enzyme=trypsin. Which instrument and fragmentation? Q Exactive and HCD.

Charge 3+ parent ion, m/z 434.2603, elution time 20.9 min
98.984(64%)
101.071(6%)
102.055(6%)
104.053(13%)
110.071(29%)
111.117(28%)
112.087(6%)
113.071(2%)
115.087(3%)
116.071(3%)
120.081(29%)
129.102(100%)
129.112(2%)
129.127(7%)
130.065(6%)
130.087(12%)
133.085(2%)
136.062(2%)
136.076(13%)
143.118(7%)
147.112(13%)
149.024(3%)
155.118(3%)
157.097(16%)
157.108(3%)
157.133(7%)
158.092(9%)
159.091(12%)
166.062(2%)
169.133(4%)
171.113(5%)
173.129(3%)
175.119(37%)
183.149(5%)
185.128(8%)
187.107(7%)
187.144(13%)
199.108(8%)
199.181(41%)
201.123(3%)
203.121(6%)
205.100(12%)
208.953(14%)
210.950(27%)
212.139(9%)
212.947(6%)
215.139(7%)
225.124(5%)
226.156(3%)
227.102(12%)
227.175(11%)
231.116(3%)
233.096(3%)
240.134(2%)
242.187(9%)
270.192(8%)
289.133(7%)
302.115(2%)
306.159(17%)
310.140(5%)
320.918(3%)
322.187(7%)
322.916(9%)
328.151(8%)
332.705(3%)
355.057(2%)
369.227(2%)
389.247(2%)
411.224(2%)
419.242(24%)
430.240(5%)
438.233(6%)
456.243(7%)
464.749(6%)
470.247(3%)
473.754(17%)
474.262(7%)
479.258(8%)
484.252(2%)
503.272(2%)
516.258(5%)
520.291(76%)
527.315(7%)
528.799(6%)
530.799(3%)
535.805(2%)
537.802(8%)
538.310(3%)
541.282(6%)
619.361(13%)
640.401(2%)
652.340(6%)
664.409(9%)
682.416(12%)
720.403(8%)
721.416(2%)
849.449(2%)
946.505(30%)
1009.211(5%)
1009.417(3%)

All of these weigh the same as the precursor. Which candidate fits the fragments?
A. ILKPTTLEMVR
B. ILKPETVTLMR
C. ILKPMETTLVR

Choose B, ILKPETVTLMR. Matching the b and y ions to the spectrum gives 7 for A, 12 for B and 6 for C.

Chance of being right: 99%
Interpreted peaks: 102.06 = imm(E); 104.05 = imm(M); 112.09 = imm(R-NH3); 129.11 = imm(R); 157.11 = y1-H2O; 158.09 = y1-NH3; 169.13 = b3-H2O++; 175.12 = y1; 199.18 = a2; 227.18 = b2; 289.13 = y2-NH3; 306.16 = y2; 310.14 = internal-PET-H2O; 328.15 = internal-PET; 332.71 = b6-H2O++; 419.24 = y3; 456.24 = internal-KPET; 464.75 = y8-H2O++; 473.75 = y8++; 520.29 = y4; 528.80 = y9-H2O++; 537.80 = y9++; 619.36 = y5; 664.41 = b6-H2O; 682.42 = b6; 720.40 = y6; 849.45 = y7; 946.51 = y8